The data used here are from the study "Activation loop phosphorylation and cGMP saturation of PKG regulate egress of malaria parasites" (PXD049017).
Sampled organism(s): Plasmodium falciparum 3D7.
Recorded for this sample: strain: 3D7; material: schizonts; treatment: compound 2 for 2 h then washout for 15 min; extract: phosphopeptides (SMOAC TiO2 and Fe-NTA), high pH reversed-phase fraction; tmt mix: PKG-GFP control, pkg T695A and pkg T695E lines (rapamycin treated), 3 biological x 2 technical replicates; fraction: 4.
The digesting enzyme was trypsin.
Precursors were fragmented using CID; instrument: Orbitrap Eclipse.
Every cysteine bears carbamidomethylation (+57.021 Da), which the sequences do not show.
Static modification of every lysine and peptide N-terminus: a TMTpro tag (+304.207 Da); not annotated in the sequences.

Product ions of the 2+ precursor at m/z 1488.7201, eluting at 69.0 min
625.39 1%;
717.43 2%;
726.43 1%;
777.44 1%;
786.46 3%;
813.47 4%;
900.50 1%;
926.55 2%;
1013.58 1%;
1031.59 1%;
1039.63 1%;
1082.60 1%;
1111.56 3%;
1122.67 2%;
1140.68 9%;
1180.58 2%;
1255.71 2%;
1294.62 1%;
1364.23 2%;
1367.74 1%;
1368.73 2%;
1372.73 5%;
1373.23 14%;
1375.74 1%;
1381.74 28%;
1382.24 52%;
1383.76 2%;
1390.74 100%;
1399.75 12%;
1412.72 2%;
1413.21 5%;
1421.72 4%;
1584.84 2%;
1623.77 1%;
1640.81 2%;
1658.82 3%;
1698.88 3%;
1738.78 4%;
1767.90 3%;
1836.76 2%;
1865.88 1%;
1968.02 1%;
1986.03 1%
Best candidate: RQQS(+79.97)NIS(+79.97)NSNQDTLLSTSSK (prob. 0.99)
Chemical formula: C103[13C]14H202N32[15N]4O49P2
Precursor mass error: +0.3 ppm
Intensity explained: 19%
Bond coverage: 12 of 19
Source protein: Dynamin-like protein (PF3D7_1145400, Q8IHR4)
Location: 554-573
Taxon: Plasmodium falciparum
Precursor neutral mass: 2975.426 Da
Order taken from the database: R1-Q3, S4-I6, S9-N10, S18-K20
Assignments: 625.39: y3, 726.43: y4, 813.47: y5, 926.55: y6, 1039.63: y7, 1140.68: y8, 1255.71: y9, 1383.76: y10, 1584.84: y12, 1698.88: y13, 1865.88: y14, 717.43: b3, 1111.56: b6, 1836.76: b12, 1122.67: y8-H2O, 1767.90: y14-H3PO4, 786.46: b4-H3PO4, 900.50: b5-H3PO4, 1013.58: b6-H3PO4, 1180.58: b7-H3PO4, 1294.62: b8-H3PO4, 1623.77: b11-H3PO4, 1738.78: b12-H3PO4